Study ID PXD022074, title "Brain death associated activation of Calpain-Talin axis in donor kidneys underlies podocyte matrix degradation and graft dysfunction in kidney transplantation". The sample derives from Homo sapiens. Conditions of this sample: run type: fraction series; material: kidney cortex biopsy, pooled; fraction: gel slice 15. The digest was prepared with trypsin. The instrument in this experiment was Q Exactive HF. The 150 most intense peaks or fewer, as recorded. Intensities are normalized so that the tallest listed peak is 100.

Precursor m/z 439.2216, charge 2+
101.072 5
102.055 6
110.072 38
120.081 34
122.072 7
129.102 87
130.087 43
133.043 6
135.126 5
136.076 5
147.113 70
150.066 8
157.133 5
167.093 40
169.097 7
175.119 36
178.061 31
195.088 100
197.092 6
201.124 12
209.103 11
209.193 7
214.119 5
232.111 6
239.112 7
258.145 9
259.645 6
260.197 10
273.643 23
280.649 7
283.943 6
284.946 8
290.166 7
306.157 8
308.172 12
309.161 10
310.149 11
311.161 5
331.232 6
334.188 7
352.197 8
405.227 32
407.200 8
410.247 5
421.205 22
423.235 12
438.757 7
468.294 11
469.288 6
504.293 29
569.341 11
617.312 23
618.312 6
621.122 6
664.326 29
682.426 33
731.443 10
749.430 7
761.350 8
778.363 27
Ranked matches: {"VNC(cam)VVMR": 0.99}
Chemical formula: C35H64N12O10S2 | Precursor error: -2.7 ppm | Explained intensity: 18% | Cleavages seen: 6 of 6 | Source protein: Molybdenum cofactor biosynthesis protein 1 (MOCS1, Q9NZB8) | Protein's organism: Homo sapiens | Precursor neutral mass: 876.429 Da
Fragment annotation: 133.043: imm C(cam); 175.119: y1; 197.092: b2-NH3; 214.119: b2; 306.157: y2; 405.227: y3; 504.293: y4; 664.326: y5; 761.350: y6-NH3; 778.363: y6